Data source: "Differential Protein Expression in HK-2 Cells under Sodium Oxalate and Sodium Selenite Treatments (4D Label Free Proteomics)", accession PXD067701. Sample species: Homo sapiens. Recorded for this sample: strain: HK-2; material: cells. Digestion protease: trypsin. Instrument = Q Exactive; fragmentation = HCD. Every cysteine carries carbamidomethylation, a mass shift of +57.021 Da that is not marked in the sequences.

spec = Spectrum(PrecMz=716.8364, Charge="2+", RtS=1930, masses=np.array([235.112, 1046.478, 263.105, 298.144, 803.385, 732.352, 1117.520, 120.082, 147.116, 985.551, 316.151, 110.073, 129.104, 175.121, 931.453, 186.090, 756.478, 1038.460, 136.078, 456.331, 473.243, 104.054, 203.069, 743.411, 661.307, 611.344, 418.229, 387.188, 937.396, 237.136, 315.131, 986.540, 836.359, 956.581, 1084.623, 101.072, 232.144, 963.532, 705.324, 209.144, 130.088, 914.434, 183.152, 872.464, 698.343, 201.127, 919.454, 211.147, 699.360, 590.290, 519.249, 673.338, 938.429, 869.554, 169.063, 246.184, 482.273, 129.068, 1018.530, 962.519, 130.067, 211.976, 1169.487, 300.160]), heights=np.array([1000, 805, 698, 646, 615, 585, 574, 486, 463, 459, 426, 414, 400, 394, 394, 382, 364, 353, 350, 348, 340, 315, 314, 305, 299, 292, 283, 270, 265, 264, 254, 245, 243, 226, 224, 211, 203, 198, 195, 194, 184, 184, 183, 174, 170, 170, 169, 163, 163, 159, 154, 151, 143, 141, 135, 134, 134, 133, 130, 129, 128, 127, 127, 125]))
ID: DSLADQAANEWGR [very high]
Chemical formula: C59H89N19O23
Intensity explained: 33%
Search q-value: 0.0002
Protein: Serum amyloid A-1 protein (SAA1, P0DJI8)
Precursor neutral mass: 1431.658 Da
Marked peaks:
y9 1046.478
b3-H2O 298.144
y7 803.385
y6 732.352
y10 1117.520
b3 316.151
y1 175.121
y8 931.453
b2 203.069
y5 661.307
y3 418.229
b4 387.188
Q immonium 101.072
y2 232.144
y8-NH3 914.434
int. LAD 300.160